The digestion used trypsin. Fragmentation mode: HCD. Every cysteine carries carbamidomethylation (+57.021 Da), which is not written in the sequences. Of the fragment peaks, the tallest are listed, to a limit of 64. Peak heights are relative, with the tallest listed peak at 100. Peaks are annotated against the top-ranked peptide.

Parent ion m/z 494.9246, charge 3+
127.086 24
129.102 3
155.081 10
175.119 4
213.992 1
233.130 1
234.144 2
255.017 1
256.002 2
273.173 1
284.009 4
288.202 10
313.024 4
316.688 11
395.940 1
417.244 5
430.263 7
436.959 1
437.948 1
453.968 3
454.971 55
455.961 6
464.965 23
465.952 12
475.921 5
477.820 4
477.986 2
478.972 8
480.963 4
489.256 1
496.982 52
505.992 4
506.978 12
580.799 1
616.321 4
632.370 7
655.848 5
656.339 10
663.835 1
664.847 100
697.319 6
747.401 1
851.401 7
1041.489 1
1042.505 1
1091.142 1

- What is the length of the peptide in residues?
  It contains 13 residues.

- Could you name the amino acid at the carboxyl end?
  It is arginine (R).

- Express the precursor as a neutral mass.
  From (m/z − 1.00728) × 3 we get 1481.752 Da.

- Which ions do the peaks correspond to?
    175.12 y1 +R
  288.20 y2 +L
  417.24 y3 +E
  273.17 y4^2 +K
  632.37 y5 +S
  316.69 y5^2
  747.40 y6 +D
  580.80 y9^2 +RQE
  616.32 y10^2 +A
  664.85 y11^2 +P
  475.92 y12^3 +P
  155.08 b2 +GP
  851.40 b8
  655.85 y11-18^2
  656.34 y11-17^2
  127.09 a2
  697.32 int(PARQED)

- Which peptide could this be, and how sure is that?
  GPPARQEDSKELR (99%)